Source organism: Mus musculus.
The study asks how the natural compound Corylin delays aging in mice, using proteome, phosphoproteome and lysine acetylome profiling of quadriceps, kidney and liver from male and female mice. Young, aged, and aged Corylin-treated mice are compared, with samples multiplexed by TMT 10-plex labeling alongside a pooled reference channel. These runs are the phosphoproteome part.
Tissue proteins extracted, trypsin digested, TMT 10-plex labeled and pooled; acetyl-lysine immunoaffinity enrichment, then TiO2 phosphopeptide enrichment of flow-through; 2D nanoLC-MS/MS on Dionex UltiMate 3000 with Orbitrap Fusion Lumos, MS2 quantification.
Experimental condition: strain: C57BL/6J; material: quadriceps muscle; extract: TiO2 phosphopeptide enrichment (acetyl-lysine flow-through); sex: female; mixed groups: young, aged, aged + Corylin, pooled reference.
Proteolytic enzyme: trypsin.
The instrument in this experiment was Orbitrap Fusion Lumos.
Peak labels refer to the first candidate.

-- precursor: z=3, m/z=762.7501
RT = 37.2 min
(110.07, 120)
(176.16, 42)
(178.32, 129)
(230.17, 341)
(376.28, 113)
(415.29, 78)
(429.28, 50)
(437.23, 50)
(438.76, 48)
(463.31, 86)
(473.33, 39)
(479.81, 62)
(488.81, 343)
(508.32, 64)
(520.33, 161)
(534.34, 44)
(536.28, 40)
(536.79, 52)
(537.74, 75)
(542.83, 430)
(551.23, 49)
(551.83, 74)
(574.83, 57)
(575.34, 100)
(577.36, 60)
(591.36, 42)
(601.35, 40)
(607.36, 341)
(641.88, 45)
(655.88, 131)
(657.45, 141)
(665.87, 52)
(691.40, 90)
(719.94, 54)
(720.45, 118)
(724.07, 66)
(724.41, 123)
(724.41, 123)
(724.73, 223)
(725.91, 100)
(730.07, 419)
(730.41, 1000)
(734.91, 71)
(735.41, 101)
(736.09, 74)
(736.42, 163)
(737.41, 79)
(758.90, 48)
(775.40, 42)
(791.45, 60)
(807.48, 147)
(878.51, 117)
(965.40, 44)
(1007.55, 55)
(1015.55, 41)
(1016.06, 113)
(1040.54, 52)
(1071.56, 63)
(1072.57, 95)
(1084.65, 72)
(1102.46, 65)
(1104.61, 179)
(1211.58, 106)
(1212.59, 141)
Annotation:
mz,ion
376.28,y1
463.31,y2
520.33,y3
607.36,y4
720.45,y5
807.48,y6
878.51,y7
1007.55,y8
1104.61,y9
429.28,b5^2
479.81,b6^2
508.32,b7^2
1084.65,b8-H3PO4
542.83,b8-H3PO4^2
591.36,b9-H3PO4^2
655.88,b10-H3PO4^2
691.40,b11-H3PO4^2
734.91,b12-H3PO4^2
791.45,b13-H3PO4^2
230.17,tag ion
735.41,b12-H3PO4^2 isotope
Candidate: (tmt)-GK(tmt)GGVTGS(ph)PEASISGSK(tmt) 0.99
PTMs: a TMT 6/10/11-plex tag on the N-terminus, a TMT 6/10/11-plex tag on K2, phosphorylation on S8 and a TMT 6/10/11-plex tag on K17; Chemical formula: C86[13C]12H168N22[15N]3O34P; Theoretical neutral mass: 2285.2237 Da; Share of listed intensity explained: 37%; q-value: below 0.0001; Protein's organism: Mus musculus; Measured neutral mass: 2285.228 Da; Order not fixed by the main ion series: G1-V5